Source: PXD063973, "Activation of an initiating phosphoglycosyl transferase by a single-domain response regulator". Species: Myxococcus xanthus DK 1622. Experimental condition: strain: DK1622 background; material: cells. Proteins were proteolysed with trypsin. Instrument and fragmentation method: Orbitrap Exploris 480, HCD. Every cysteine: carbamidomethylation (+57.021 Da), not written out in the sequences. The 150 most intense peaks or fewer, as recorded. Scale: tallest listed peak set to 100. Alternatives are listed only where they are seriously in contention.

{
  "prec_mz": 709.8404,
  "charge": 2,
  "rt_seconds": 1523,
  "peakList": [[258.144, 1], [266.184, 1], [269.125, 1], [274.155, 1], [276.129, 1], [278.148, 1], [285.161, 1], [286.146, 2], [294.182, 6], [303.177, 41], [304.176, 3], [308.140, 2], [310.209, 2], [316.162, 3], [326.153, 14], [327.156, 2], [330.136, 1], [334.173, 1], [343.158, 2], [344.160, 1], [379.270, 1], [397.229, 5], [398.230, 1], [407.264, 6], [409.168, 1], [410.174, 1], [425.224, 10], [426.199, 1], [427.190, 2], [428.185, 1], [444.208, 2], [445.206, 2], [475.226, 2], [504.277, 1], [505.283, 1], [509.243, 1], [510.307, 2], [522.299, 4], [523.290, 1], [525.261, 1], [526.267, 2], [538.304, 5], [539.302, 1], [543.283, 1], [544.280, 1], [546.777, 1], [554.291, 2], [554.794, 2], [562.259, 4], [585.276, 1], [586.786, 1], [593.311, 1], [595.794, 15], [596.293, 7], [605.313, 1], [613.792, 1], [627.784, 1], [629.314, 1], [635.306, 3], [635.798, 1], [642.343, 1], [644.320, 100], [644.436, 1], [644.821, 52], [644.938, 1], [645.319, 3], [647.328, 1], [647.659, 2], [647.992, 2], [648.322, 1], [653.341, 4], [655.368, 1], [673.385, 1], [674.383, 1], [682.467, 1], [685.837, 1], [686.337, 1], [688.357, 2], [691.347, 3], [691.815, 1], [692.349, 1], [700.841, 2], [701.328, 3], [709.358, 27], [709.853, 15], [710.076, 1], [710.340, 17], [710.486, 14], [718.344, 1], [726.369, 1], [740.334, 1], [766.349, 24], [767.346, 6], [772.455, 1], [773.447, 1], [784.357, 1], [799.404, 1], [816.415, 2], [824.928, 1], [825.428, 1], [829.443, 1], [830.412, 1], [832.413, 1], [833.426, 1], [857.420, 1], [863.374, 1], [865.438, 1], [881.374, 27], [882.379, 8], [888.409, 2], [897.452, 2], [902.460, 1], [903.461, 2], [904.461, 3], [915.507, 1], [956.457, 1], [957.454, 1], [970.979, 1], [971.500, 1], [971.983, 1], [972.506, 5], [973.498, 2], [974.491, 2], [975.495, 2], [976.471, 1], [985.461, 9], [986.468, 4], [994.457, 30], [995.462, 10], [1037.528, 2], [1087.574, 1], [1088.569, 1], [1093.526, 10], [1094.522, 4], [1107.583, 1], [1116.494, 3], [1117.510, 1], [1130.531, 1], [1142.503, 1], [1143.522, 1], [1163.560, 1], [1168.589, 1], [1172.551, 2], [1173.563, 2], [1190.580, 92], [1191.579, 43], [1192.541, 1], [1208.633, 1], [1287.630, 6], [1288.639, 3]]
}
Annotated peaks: y2 303.18, y4 475.23, y5 562.26, y7 766.35, y8 881.37, y9 994.46, y10 1093.53, y11 1190.58, y11^2+ 595.79, y12 1287.63, y12^2+ 644.32, b3 326.15, b4 425.22, b5 538.30, b8 857.42, b11 1116.49, y11-17 1173.56, y11-18^2+ 586.79, b3-18 308.14, a4 397.23, a5 510.31, p-18^2+ 700.84, p-17^2+ 701.33, PPV internal 294.18, PPVI internal 407.26, b3 isotope 327.16, a4 isotope 398.23, b5 isotope 539.30, y11^2+ isotope 596.29, y12^2+ isotope 644.82, y12^2+ 2nd isotope 645.32, y7 isotope 767.35, y8 isotope 882.38, y9 isotope 995.46, y10 isotope 1094.52, y11 isotope 1191.58, y12 isotope 1288.64
Likeliest peptide: MPPVIDGFSGDQR
How sure: 0.99
Modifications: none
Theoretical neutral mass: 1417.6660 Da
Mass error: +0.2 ppm
Matched intensity: 70%
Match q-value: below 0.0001
Protein: Peptidase, M13 (Neprilysin) family (MXAN_3160, Q1D7L0)
Protein positions: 624-636
Species: Myxococcus xanthus
Observed mass: 1417.666 Da